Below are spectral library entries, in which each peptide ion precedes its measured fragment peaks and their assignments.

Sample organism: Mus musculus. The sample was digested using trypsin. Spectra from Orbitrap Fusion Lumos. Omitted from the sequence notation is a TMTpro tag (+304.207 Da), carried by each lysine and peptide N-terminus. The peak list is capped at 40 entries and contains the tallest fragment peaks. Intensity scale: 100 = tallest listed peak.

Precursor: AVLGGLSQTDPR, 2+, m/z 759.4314
BEGIN PEAKS
158.092 [1] [y1-NH3],
175.118 [11] [y1],
230.170 [4],
232.176 [1],
254.160 [3] [y2-H2O],
255.145 [6] [y2-NH3],
272.171 [100] [y2],
305.214 [5] [intact tag],
348.256 [3] [a1],
376.251 [11] [b1],
388.287 [2],
418.298 [1],
447.324 [2] [a2],
451.319 [4],
475.319 [10] [b2],
548.373 [3],
588.403 [6] [b3],
645.424 [2] [b4],
702.446 [4] [b5],
787.534 [1] [a6],
815.530 [4] [b6],
902.561 [2] [b7],
930.462 [2] [y9],
1030.622 [1] [b8],
1043.542 [1] [y10],
1085.555 [1],
1142.616 [1] [y11],
1246.694 [15] [b10],
1339.693 [1],
1356.728 [3],
1357.723 [6],
1476.673 [1]
END PEAKS
Posterior probability: 0.99

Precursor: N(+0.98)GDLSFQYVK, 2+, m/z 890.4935
BEGIN PEAKS
120.080 [46] [imm(F)],
136.075 [6] [imm(Y)],
173.149 [6],
175.118 [16],
230.170 [46],
232.176 [7],
233.180 [18],
276.166 [36],
305.214 [35] [intact tag],
323.224 [24],
388.288 [12],
420.241 [100] [b1],
451.319 [86] [y1],
468.276 [6],
550.387 [36] [y2],
592.289 [36] [b3],
705.376 [10] [b4],
713.450 [20] [y3],
750.415 [11],
774.396 [9] [b5-H2O],
792.404 [17] [b5],
841.510 [8] [y4],
939.473 [11] [b6],
989.579 [14],
1067.528 [16] [b7],
1068.534 [34],
1076.610 [7],
1203.607 [14],
1230.594 [11] [b8],
1231.597 [24],
1313.643 [10],
1330.661 [20],
1361.741 [29],
1476.762 [12],
1556.745 [6],
1559.748 [8],
1602.800 [8],
1619.826 [16],
1620.824 [37],
1716.878 [12]
END PEAKS
Posterior probability: 0.99

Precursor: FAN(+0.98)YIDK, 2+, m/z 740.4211
BEGIN PEAKS
110.071 [12],
136.075 [11] [imm(Y)],
173.148 [7],
175.118 [12],
179.169 [8],
230.169 [39],
232.175 [11],
305.212 [33] [intact tag],
388.285 [19],
424.285 [15] [a1],
451.317 [97] [y1],
452.280 [66] [b1],
517.362 [10],
523.316 [23] [b2],
566.343 [55] [y2],
612.341 [35],
638.342 [100] [b3],
640.379 [8],
649.315 [6],
672.362 [80],
676.338 [47],
679.426 [30] [y3],
731.407 [7] [precursor-H2O++],
773.409 [12] [a4],
801.402 [51] [b4],
842.488 [55] [y4],
868.414 [6],
914.487 [45] [b5],
957.513 [22] [y5],
1028.548 [32] [y6],
1029.514 [77] [b6],
1047.517 [10],
1175.616 [17],
1247.644 [6],
1250.658 [14],
1301.670 [8],
1305.684 [6],
1318.684 [47],
1319.684 [100],
1336.570 [9]
END PEAKS
Posterior probability: 0.99

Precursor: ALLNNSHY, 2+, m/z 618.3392
BEGIN PEAKS
110.071 [100] [imm(H)],
136.076 [5] [imm(Y)],
156.077 [6],
175.119 [19],
197.103 [8] [int. SH-CO],
225.098 [12] [int. SH],
230.170 [14],
232.140 [9],
272.135 [7],
289.162 [32],
301.130 [10] [y2-H2O],
303.178 [5],
305.215 [16] [intact tag],
319.140 [41] [y2],
323.225 [13],
348.257 [5] [a1],
376.252 [31] [b1],
404.283 [11],
406.173 [8] [y3],
451.321 [9],
461.342 [5] [a2],
489.336 [48] [b2],
520.215 [5] [y4],
602.420 [36] [b3],
634.261 [5] [y5],
716.464 [38] [b4],
802.511 [8] [a5],
830.506 [34] [b5],
832.436 [5],
889.544 [14] [a6],
899.526 [18] [b6-H2O],
917.538 [43] [b6],
947.555 [9],
991.568 [5],
1009.578 [10],
1026.604 [8] [a7],
1054.596 [5] [b7],
1072.608 [6],
1074.568 [14],
1199.679 [7]
END PEAKS
Posterior probability: 0.99